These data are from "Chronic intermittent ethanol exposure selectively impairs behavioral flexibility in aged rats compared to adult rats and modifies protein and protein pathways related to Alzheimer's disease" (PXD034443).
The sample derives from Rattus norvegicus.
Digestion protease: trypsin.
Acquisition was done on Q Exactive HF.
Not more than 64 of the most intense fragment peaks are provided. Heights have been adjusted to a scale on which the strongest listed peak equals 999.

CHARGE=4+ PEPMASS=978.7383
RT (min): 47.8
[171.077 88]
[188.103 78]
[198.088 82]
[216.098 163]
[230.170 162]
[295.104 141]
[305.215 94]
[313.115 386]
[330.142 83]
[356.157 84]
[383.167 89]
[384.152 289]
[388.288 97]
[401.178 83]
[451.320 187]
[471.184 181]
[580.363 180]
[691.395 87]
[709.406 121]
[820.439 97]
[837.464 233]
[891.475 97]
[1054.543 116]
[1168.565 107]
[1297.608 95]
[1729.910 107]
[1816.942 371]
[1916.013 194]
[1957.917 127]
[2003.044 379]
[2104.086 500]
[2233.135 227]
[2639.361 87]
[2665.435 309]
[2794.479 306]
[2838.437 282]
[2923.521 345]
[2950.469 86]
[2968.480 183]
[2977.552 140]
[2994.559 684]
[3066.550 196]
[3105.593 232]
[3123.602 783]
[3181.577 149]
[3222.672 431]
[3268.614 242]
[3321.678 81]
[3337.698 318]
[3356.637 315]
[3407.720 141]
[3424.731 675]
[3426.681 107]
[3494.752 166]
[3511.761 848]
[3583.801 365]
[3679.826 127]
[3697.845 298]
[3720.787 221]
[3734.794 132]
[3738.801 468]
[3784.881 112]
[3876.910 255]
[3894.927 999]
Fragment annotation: y23 3511.761, y19 3123.602, y18 2994.559, y22 3424.731, y13 2104.086, y20 3222.672, b3-NH3 313.115, y12 2003.044, y10 1816.942, y17 2923.521, y21 3337.698, y15 2665.435, y16 2794.479, b4-NH3 384.152, y4 837.464, y19-H2O 3105.593, y14 2233.135, y11 1916.013, y1 451.320, b5-NH3 471.184, y2 580.363, y23-NH3 3494.752, b2 216.098, y22-NH3 3407.720, y18-NH3 2977.552, y25-NH3 3679.826, y3 709.406, y7 1168.565, y9 1729.910, y4-NH3 820.439, y8 1297.608, whole tag 305.215, b4-H2O 383.167, y3-H2O 691.395, b4 401.178, b3 330.142, b2-H2O 198.088, a2 188.103
Assignment: QSNASSDVEAEEK[+304.2071]ETSVSK[+304.2071]EDTDQEEK[+304.2071] (almost certain)
PTMs: a TMTpro tag on K13, a TMTpro tag on K19 and a TMTpro tag on K27
Formula: C142[13C]21H266N36[15N]6O67
Calculated monoisotopic mass: 3910.9225 Da
Cleavages seen: 23 of 26
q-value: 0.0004
From protein: PC4 and SFRS1-interacting protein (Psip1, Q812D1)
Measured neutral mass: 3910.924 Da
Residues whose order the peaks leave open: Q1-S2, D21-D23